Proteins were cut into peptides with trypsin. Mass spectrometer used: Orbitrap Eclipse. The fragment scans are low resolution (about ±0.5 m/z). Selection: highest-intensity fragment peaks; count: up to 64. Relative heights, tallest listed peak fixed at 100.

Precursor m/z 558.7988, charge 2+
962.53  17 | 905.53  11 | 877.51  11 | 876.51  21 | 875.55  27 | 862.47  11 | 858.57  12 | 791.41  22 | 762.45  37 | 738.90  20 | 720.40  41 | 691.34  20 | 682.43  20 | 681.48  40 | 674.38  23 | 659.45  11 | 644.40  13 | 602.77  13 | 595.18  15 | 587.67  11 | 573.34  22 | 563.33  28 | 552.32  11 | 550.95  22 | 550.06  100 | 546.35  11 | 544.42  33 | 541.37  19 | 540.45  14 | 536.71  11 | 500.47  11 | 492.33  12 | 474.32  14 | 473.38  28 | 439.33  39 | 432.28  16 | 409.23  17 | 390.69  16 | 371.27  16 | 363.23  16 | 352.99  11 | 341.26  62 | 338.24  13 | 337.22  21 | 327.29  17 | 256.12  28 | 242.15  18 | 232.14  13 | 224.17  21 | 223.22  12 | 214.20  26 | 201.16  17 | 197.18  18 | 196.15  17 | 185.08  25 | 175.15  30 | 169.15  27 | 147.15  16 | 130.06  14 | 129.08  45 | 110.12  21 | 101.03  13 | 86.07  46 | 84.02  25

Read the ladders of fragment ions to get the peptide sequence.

The neutral mass calculated from the precursor m/z 558.7988 and charge 2+ is 1115.583 Da.

The y series goes from the C-terminus, and its starting value is water plus a proton (19.018):
y1 147.15: +128.13 = K/Q
y3 363.23: +216.08 = possibly D + T, or E + S
y4 492.33: +129.10 = E
y5 563.33: +71.00 = A
y6 691.34: +128.01 = K/Q
y7 762.45: +71.11 = A
y8 875.55: +113.10 = L/I
Interval from the last y ion to the full peptide (MH+): 241.04 = possibly K/Q + L/I

Reading, N- to C-terminus: {241.04}LA(K/Q)AE{216.08}(K/Q) (unresolved stretches are given as masses). Any L could be I.

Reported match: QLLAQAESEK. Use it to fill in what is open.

Gap 241.04 -> QL (241.143)
Gap 216.08 -> SE (216.075)
Total: 1115.582 Da calculated, 1115.583 Da from the precursor.

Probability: 0.99
Fragment ions:
- parent-H2O^2+, 550.06
- immonium L/I, 86.07
- y1-H2O, 129.08
- y7, 762.45
- y5, 563.33
- y8, 875.55
- a2, 214.20
- y6-NH3, 674.38
- b3-H2O, 337.22
- b2-H2O, 224.17
- y6, 691.34
- b2, 242.15
- b4-NH3, 409.23
- a3, 327.29
- y1, 147.15
- y3, 363.23
- a1, 101.03
- y4, 492.33
- y5-NH3, 546.35